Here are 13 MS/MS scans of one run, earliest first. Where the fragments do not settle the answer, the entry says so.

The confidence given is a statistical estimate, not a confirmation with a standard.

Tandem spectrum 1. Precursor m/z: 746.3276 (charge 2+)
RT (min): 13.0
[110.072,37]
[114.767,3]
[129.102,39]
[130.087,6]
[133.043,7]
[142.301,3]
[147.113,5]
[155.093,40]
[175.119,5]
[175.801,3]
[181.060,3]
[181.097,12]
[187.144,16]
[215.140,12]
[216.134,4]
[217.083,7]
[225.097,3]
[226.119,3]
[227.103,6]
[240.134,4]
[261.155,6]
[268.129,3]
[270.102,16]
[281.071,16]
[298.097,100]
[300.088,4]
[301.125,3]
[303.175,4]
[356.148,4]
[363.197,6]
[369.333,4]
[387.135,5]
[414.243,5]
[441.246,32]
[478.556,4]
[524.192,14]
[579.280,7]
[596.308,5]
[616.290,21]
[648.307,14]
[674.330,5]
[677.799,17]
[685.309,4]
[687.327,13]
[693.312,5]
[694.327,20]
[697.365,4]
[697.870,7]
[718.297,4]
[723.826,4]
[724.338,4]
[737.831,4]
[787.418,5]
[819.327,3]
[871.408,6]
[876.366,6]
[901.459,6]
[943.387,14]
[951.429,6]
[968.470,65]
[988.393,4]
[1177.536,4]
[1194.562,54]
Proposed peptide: HC(+57.02)PEPPSAPEENK (confident)
Modifications: carbamidomethylation on C2
Molecular formula: C62H94N18O23S
Monoisotopic mass: 1490.6460 Da
Explained intensity: 58%
Bonds covered: 9 of 12
Species: Homo sapiens
Precursor neutral mass: 1490.641 Da
Marked peaks:
147.113 y1
261.155 y2
616.290 y5
687.327 y6
871.408 y8
968.470 y9
1194.562 y11
677.799 y12++
298.097 b2
524.192 b4
718.297 b6
876.366 b8
129.102 y1-H2O
130.087 y1-NH3
1177.536 y11-NH3
270.102 a2
227.103 int(PE)
356.148 int(PEE)
387.135 int(C(+57.02)PE)
579.280 int(PEPPSA)
110.072 H immonium
133.043 C(cam) immonium

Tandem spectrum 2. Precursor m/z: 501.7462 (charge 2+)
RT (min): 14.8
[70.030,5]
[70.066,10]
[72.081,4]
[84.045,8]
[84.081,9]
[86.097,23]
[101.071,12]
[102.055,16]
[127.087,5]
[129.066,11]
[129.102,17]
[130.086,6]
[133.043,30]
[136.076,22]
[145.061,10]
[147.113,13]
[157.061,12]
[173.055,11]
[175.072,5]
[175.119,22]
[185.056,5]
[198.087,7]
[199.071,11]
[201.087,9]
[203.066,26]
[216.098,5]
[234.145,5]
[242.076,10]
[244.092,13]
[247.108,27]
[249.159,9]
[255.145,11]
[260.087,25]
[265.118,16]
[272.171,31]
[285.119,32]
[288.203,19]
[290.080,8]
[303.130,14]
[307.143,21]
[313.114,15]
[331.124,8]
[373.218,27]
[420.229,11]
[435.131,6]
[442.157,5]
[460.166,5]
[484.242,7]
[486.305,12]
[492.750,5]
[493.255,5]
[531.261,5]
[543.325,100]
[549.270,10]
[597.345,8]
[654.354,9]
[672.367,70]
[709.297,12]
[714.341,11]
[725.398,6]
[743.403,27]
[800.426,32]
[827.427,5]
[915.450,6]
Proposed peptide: SN(+0.98)GAEGLTPR (confident)
Modifications: deamidation on N2
Molecular formula: C40H67N13O17
Monoisotopic mass: 1001.4778 Da
Explained intensity: 62%
Bonds covered: 9 of 9
Species: Homo sapiens
Precursor neutral mass: 1001.478 Da
Marked peaks:
175.119 y1
272.171 y2
373.218 y3
486.305 y4
543.325 y5
672.367 y6
743.403 y7
800.426 y8
915.450 y9
203.066 b2
260.087 b3
331.124 b4
460.166 b5
255.145 y2-NH3
654.354 y6-H2O
725.398 y7-H2O
185.056 b2-H2O
242.076 b3-H2O
313.114 b4-H2O
442.157 b5-H2O
175.072 a2
303.130 a4
101.071 int(GA-CO)
129.066 int(GA)
145.061 int(N(+0.98)G-CO)
173.055 int(N(+0.98)G)
201.087 int(AE)
244.092 int(N(+0.98)GA)
70.066 P immonium
84.045 E-H2O immonium
86.097 L/I immonium
102.055 E immonium

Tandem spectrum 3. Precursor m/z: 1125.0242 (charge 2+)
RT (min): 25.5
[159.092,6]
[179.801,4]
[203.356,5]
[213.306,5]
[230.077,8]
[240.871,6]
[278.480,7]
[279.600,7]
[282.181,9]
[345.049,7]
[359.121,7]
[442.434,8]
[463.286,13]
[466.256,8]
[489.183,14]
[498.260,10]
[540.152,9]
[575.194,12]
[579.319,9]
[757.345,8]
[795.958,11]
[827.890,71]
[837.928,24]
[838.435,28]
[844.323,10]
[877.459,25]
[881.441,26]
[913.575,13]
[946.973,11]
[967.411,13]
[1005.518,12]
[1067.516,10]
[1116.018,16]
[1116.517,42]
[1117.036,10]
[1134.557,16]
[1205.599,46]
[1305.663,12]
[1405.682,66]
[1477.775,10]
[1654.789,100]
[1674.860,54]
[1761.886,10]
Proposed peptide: N(+0.98)NEESPTATVAEQGEDITSKK (tentative) or NN(+0.98)EESPTATVAEQGEDITSKK (tentative)
The fragments leave the site open.
Species: Homo sapiens
Precursor neutral mass: 2248.034 Da
Marked peaks for the leading candidate:
463.286 y4
877.459 y8
1005.518 y9
1134.557 y10
1205.599 y11
1674.860 y16
837.928 y16++
1761.886 y17
881.441 y17++
1067.516 y20++
230.077 b2
359.121 b3
575.194 b5
844.323 b8
1116.018 precursor-H2O++
1116.517 precursor-NH3++
838.435 y16++ 13C

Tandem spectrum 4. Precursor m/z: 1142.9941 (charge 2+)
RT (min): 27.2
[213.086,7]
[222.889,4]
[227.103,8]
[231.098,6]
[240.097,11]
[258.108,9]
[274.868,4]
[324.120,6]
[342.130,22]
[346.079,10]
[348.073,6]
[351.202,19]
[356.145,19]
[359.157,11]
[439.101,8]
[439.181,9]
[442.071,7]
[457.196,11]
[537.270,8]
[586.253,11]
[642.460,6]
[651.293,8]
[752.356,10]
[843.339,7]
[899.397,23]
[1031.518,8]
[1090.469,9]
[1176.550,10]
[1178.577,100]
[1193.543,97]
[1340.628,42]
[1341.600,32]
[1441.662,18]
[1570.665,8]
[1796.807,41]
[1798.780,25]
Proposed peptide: ETEQPEETFPNTETNGEFGK selected as M+1 (fairly confident)
Modifications: none
Molecular formula: C97H142N24O40
Monoisotopic mass: 2282.9815 Da
Explained intensity: 54%
Bonds covered: 8 of 19
Species: Homo sapiens
Precursor neutral mass: 2283.974 Da (M+1 peak)
Marked peaks:
351.202 y3
537.270 y5
752.356 y7
1193.543 y11
1340.628 y12
1441.662 y13
1796.807 y16
231.098 b2
843.339 b7
213.086 b2-H2O
342.130 b3-H2O
227.103 int(PE)
240.097 int(EQ-H2O)
258.108 int(EQ)
356.145 int(PEE)
359.157 int(TEQ)
457.196 int(PEET)

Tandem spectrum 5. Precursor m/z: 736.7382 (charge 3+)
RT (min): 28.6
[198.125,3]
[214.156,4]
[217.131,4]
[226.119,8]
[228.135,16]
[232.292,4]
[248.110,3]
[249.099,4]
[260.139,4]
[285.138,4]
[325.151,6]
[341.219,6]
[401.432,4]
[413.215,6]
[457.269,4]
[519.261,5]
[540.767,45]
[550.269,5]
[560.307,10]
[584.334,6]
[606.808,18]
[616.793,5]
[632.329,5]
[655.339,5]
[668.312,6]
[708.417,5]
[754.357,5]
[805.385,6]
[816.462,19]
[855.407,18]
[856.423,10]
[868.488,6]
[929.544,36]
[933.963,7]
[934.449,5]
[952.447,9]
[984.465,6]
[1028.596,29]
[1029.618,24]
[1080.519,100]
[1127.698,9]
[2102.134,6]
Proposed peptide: INLKPSYLVVPQTGFHHEK selected as M+1 (fairly confident)
Modifications: none
Molecular formula: C103H159N27O27
Monoisotopic mass: 2206.1899 Da
Explained intensity: 66%
Bonds covered: 10 of 18
Species: Homo sapiens
Precursor neutral mass: 2207.193 Da (M+1 peak)
Marked peaks:
413.215 y3
550.269 y4
754.357 y6
855.407 y7
1080.519 y9
540.767 y9++
228.135 b2
341.219 b3
816.462 b7
929.544 b8
1028.596 b9
1127.698 b10
198.125 int(PQ-CO)
226.119 int(PQ)
560.307 int(PSYLV)
668.312 int(PQTGFH)

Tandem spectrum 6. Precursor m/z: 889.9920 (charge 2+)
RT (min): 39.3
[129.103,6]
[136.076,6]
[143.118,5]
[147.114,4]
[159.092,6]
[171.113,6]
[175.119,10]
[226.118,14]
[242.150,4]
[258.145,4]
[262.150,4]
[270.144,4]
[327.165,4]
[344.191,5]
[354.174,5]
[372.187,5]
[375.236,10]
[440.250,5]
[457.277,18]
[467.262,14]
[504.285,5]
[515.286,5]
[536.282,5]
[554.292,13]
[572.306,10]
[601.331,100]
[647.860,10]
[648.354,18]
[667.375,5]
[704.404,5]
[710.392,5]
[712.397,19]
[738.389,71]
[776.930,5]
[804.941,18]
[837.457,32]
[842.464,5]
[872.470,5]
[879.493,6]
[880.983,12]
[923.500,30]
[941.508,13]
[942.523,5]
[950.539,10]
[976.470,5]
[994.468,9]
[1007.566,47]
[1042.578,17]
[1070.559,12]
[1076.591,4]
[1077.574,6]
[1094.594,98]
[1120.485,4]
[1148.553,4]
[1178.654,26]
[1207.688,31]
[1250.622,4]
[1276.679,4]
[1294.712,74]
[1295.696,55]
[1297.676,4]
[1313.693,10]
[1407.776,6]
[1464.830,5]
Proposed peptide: GLGSGLSLSGLVHPELSR (confident)
Modifications: none
Molecular formula: C77H131N23O25
Monoisotopic mass: 1777.9686 Da
Explained intensity: 67%
Bonds covered: 15 of 17
Species: Homo sapiens
Precursor neutral mass: 1777.969 Da
Marked peaks:
175.119 y1
262.150 y2
375.236 y3
504.285 y4
601.331 y5
738.389 y6
837.457 y7
950.539 y8
1007.566 y9
1094.594 y10
1207.688 y11
1294.712 y12
647.860 y12++
704.404 y13++
1464.830 y14
804.941 y16++
171.113 b2
372.187 b5
572.306 b7
942.523 b11
1178.654 b13
1076.591 y10-H2O
1077.574 y10-NH3
354.174 b5-H2O
467.262 b6-H2O
554.292 b7-H2O
667.375 b8-H2O
143.118 a2
344.191 a5
880.983 precursor-H2O++
258.145 int(LGS)

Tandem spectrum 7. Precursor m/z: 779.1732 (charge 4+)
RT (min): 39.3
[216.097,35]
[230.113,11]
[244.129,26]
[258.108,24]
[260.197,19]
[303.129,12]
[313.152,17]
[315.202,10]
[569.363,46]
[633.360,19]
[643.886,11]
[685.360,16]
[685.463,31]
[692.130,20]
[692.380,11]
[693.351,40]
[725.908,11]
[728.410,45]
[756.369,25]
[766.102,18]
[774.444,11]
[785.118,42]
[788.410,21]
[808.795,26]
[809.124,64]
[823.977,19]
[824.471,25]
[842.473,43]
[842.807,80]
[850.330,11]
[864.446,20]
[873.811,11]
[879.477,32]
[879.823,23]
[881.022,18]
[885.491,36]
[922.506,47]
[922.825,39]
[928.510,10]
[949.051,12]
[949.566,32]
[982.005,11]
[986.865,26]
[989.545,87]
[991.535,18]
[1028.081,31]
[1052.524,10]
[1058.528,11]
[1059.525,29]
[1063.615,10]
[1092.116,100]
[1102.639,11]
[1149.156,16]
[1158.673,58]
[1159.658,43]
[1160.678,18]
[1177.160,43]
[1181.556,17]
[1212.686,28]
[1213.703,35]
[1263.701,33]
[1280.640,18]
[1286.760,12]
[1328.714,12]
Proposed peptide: GVSSQETAGIGASAHLVNFKGTDTVAGLALIK selected as M+1 (fairly confident)
Modifications: none
Molecular formula: C136H226N38O45
Monoisotopic mass: 3111.6564 Da
Explained intensity: 48%
Bonds covered: 16 of 31
Species: Homo sapiens
Precursor neutral mass: 3112.664 Da (M+1 peak)
Marked peaks:
260.197 y2
685.463 y7
1158.673 y12
1286.760 y13
643.886 y13++
774.444 y15++
823.977 y16++
949.051 y18++
1028.081 y20++
1063.615 y21++
1092.116 y22++
728.410 y22+++
766.102 y23+++
1177.160 y24++
785.118 y24+++
1212.686 y25++
808.795 y25+++
842.473 y26+++
885.491 y27+++
244.129 b3
313.152 b4-H2O
216.097 int(GAS)
230.113 int(TAG)
303.129 int(SSQ)
809.124 y25+++ 13C
842.807 y26+++ 13C

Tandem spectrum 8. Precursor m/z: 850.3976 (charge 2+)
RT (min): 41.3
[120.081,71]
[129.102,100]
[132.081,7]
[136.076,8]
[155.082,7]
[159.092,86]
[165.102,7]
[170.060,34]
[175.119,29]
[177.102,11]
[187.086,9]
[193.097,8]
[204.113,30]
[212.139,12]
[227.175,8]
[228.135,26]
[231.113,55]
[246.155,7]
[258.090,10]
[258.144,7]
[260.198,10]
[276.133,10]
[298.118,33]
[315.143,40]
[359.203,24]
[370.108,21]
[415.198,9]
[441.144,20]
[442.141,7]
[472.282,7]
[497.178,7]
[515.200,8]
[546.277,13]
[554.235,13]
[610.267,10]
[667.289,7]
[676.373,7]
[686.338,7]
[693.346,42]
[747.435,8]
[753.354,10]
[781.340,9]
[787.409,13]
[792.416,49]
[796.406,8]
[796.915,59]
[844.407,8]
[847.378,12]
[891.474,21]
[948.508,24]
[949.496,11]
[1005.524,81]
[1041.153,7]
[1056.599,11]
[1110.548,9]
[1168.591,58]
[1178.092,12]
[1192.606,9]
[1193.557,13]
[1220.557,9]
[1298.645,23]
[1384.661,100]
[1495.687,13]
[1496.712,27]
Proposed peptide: WQSEYGGVVFGGWAR selected as M+1 (fairly confident)
Modifications: none
Molecular formula: C80H107N21O21
Monoisotopic mass: 1697.7950 Da
Explained intensity: 47%
Bonds covered: 10 of 14
Species: Homo sapiens
Precursor neutral mass: 1698.781 Da (M+1 peak)
Marked peaks:
175.119 y1
246.155 y2
546.277 y5
693.346 y6
792.416 y7
891.474 y8
948.508 y9
1005.524 y10
1168.591 y11
1384.661 y13
315.143 b2
1495.687 y14-NH3
298.118 b2-NH3
120.081 F immonium
136.076 Y immonium
159.092 W immonium

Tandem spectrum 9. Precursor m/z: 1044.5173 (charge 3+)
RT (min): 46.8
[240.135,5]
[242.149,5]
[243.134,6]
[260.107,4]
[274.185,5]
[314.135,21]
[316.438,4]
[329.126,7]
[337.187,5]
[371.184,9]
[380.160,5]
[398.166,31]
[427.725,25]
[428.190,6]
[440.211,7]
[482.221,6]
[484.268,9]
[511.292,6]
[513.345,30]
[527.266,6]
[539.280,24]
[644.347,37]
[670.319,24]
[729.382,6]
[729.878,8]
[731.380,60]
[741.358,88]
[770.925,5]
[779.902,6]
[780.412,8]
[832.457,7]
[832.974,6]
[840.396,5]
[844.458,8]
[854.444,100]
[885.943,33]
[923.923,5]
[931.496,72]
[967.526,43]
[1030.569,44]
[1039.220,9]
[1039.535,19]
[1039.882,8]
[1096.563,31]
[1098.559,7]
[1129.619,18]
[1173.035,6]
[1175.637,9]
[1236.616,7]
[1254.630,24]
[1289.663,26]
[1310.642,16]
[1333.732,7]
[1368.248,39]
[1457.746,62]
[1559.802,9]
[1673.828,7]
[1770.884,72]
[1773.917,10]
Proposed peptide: (+43.01)-MGVEAVM(+15.99)ALLEGTPDTPAC(+57.02)VVSLSGNQAVR (leaning) or (+43.01)-M(+15.99)GVEAVMALLEGTPDTPAC(+57.02)VVSLSGNQAVR (doubtful)
The fragments leave the site open.
Species: Homo sapiens
Precursor neutral mass: 3130.530 Da
Marked peaks for the leading candidate:
274.185 y2
644.347 y6
731.380 y7
844.458 y8
931.496 y9
1030.569 y10
1129.619 y11
1289.663 y12
1457.746 y14
729.382 y14++
779.902 y15++
1673.828 y16
1770.884 y17
885.943 y17++
314.135 int(TPD)
329.126 int(PAC(+57.02))
482.221 int(PDTPA)
527.266 int(PAC(+57.02)VV)
729.878 y14++ 13C

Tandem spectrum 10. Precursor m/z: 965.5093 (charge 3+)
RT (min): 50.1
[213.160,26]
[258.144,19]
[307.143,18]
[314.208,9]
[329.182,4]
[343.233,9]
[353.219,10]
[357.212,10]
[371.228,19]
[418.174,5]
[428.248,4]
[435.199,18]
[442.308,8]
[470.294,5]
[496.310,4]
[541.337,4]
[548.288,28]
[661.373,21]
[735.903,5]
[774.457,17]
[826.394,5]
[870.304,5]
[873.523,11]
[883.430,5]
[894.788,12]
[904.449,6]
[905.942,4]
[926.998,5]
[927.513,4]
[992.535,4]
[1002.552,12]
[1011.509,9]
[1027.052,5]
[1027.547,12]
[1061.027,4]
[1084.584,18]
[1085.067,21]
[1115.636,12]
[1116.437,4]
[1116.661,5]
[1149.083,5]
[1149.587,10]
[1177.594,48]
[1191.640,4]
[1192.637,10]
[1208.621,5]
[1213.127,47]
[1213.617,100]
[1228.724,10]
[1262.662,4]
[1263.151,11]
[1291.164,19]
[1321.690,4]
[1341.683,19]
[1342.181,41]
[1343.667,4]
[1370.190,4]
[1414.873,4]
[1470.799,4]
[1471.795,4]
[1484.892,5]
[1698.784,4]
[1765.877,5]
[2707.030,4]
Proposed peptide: VLTGVAGEDAEC(+57.02)HAAKLLEVIILQC(+57.02)KG (fairly confident)
Modifications: carbamidomethylation on C12 and carbamidomethylation on C25
Molecular formula: C125H212N34O40S2
Monoisotopic mass: 2893.5042 Da
Explained intensity: 45%
Bonds covered: 10 of 26
Species: Homo sapiens
Precursor neutral mass: 2893.506 Da
Marked peaks:
1484.892 y13
926.998 y16++
1027.052 y18++
1084.584 y19++
1149.083 y20++
1177.594 y21++
1213.127 y22++
1262.662 y23++
1291.164 y24++
1341.683 y25++
894.788 y25+++
213.160 b2
314.208 b3
371.228 b4
470.294 b5
541.337 b6
353.219 b4-H2O
343.233 a4
258.144 int(TGV)
329.182 int(TGVA)
1027.547 y18++ 13C
1149.587 y20++ 13C
1342.181 y25++ 13C

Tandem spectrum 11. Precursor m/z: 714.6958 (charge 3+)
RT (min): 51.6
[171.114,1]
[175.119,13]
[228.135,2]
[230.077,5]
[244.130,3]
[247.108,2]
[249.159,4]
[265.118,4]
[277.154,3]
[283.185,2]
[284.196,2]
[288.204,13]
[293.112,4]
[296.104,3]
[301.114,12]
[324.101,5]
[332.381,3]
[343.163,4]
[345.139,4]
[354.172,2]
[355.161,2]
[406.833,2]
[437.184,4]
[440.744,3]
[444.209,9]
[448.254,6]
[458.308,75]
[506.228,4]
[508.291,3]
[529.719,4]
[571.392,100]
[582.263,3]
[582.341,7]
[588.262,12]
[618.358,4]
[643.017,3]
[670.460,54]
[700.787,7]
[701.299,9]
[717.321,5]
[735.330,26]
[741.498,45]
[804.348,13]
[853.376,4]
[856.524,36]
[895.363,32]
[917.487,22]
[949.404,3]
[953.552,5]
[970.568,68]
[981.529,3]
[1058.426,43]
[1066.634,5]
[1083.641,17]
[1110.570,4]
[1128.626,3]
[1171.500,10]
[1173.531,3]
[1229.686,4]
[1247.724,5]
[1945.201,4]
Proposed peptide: KDEASGFC(+57.02)YLNDAVLGILR selected as M+1 (fairly confident)
Modifications: carbamidomethylation on C8
Molecular formula: C94H149N25O30S
Monoisotopic mass: 2140.0623 Da
Explained intensity: 83%
Bonds covered: 14 of 18
Species: Homo sapiens
Precursor neutral mass: 2141.066 Da (M+1 peak)
Marked peaks:
175.119 y1
288.204 y2
458.308 y4
571.392 y5
670.460 y6
741.498 y7
856.524 y8
970.568 y9
1083.641 y10
244.130 b2
444.209 b4
588.262 b6
735.330 b7
895.363 b8
1058.426 b9
529.719 b9++
1171.500 b10
700.787 b12++
1066.634 y10-NH3
1229.686 y11-NH3
355.161 b3-H2O
717.321 b7-H2O
171.114 int(AV)
228.135 int(LN)
230.077 int(ND)
249.159 int(YL-CO)
277.154 int(YL)
284.196 int(AVL)
296.104 int(C(+57.02)Y-CO)
301.114 int(NDA)
324.101 int(C(+57.02)Y)
343.163 int(LND)
345.139 int(EASG)
437.184 int(C(+57.02)YL)
506.228 int(YLND)

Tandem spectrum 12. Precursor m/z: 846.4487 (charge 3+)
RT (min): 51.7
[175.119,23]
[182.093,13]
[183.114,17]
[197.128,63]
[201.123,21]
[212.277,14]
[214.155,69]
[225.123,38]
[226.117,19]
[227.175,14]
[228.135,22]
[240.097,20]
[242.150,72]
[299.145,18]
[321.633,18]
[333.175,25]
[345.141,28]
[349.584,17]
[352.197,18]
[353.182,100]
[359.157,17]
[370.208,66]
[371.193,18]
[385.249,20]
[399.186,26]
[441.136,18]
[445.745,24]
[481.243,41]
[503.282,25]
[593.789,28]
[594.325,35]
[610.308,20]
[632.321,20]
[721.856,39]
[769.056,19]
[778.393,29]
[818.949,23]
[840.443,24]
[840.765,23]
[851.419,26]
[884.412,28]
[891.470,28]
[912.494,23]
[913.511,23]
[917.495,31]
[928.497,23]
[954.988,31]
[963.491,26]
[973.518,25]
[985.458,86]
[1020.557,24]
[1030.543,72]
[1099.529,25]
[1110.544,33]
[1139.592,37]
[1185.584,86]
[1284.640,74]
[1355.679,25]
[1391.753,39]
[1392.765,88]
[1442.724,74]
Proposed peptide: QLQQLQELLSAVSLTDHEGLADK selected as M+1 (fairly confident)
Modifications: none
Molecular formula: C109H182N30O39
Monoisotopic mass: 2535.3180 Da
Explained intensity: 56%
Bonds covered: 13 of 22
Species: Homo sapiens
Precursor neutral mass: 2536.324 Da (M+1 peak)
Marked peaks:
333.175 y3
503.282 y5
632.321 y6
884.412 y8
985.458 y9
1185.584 y11
1284.640 y12
1355.679 y13
1442.724 y14
721.856 y14++
778.393 y15++
963.491 y18++
242.150 b2
370.208 b3
954.988 y18-NH3++
1139.592 y21-NH3++
225.123 b2-NH3
352.197 b3-H2O
353.182 b3-NH3
481.243 b4-NH3
594.325 b5-NH3
851.419 b7-NH3
214.155 a2
840.443 precursor-NH3+++
183.114 int(LS-H2O)
201.123 int(LS)
227.175 int(LL)
371.193 int(LQE)

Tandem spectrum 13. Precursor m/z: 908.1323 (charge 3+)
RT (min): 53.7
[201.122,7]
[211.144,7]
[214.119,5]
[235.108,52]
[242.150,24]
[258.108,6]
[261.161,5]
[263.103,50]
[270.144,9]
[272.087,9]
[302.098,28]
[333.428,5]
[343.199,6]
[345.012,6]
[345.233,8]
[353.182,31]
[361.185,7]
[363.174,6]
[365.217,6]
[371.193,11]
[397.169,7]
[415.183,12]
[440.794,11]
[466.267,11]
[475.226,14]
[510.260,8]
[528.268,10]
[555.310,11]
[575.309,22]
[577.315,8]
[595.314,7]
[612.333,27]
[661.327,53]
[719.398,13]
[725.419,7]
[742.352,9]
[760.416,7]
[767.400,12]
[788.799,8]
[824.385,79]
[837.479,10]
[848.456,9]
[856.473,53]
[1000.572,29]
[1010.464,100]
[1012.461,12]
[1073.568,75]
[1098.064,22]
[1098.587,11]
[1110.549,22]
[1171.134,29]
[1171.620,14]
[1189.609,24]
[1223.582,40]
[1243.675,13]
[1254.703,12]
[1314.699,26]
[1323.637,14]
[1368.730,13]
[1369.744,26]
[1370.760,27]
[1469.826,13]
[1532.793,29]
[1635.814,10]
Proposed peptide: EGDLLFTVAKDPIVNVWYSVNGER selected as M+1 (leaning) or EGDLLFTVAKDPIVN(+0.98)VWYSVNGER (doubtful)
A deamidated peptide is hard to tell from a heavier isotope of the unmodified one.
Species: Homo sapiens
Precursor neutral mass: 2721.375 Da (M+1 peak)
Marked peaks for the leading candidate:
361.185 y3
475.226 y4
661.327 y6
824.385 y7
1010.464 y8
1223.582 y10
1532.793 y13
302.098 b3
415.183 b4
528.268 b5
1189.609 b11
595.314 b11++
856.473 b16++
397.169 b4-H2O
510.260 b5-H2O
1171.620 b11-H2O

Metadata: The sample material stems from Homo sapiens. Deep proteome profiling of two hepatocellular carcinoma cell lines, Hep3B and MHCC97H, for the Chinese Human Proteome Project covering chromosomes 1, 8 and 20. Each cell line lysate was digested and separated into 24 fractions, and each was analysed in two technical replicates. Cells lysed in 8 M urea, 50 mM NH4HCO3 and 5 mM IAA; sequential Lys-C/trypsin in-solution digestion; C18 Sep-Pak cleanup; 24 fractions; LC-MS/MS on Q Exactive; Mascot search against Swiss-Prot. Experimental condition: run type: fraction series; strain: MHCC97H; material: cells; health: hepatocellular carcinoma; method: Q Exactive, data-dependent LC-MS/MS; fraction: fraction 15. The fragmentation method was HCD.